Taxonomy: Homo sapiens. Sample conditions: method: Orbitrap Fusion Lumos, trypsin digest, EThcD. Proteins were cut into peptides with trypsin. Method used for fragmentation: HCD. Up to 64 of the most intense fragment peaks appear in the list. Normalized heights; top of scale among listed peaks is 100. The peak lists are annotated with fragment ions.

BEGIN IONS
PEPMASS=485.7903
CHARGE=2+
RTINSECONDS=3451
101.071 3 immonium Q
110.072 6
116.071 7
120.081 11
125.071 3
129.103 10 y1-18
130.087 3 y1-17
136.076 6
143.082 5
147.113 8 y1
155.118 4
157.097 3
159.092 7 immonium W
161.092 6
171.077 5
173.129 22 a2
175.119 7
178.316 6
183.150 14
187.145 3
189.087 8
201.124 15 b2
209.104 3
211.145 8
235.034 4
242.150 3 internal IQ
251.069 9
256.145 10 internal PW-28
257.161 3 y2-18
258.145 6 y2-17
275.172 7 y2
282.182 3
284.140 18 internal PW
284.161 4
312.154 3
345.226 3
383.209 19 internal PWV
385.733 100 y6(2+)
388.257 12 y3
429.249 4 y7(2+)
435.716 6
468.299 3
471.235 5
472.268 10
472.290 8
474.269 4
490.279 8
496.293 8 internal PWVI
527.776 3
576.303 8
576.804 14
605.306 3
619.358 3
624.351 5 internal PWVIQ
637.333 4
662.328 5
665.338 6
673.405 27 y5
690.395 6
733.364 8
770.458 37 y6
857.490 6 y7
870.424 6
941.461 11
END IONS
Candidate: LSPWVIQK (confidence 0.99)
Chemical formula: C47H75N11O11; Monoisotopic mass: 969.5648 Da; Precursor mass error: +1.3 ppm; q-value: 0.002; Observed mass: 969.566 Da; Peptide ends: one end was not made by the enzyme; Order not shown by the fragments: W4-V5